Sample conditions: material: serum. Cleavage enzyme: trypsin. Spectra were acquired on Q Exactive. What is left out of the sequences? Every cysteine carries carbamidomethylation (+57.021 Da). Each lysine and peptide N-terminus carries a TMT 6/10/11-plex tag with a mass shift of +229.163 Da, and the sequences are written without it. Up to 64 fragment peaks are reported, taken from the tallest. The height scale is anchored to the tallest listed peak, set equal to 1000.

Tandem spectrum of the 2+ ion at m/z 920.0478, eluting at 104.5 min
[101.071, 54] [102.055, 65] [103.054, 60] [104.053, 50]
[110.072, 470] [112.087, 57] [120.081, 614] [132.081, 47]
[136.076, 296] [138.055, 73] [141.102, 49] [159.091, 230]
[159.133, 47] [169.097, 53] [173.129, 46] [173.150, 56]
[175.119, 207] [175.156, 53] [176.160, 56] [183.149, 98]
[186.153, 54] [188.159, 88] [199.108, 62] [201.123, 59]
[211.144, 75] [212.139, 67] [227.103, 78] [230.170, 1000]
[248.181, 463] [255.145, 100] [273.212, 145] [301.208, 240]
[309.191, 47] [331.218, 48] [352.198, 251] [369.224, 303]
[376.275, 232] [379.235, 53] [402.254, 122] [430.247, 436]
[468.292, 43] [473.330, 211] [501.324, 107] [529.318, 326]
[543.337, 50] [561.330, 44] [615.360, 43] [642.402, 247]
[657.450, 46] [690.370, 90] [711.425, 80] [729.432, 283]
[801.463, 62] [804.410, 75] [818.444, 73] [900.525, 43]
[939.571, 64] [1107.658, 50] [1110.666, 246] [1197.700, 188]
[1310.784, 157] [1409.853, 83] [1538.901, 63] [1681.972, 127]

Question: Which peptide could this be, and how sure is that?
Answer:
1. AEVLSPIVSVFVPPR: almost certain, 99%

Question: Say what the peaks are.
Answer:
mz,ion
102.055,immonium E
112.087,immonium R-17
120.081,immonium F
173.129,LS-28 internal
175.119,y1
183.149,PI-28 internal
201.123,LS internal
211.144,PI internal
230.170,whole tag
255.145,y2-17
273.212,a1
301.208,b1
352.198,y3-17
369.224,y3
402.254,a2
430.247,b2
468.292,y4
501.324,a3
529.318,b3
615.360,y5
642.402,b4
711.425,b5-18
729.432,b5
801.463,y7
900.525,y8
939.571,b7
1107.658,b9-18
1110.666,y10
1197.700,y11
1310.784,y12
1409.853,y13
1538.901,y14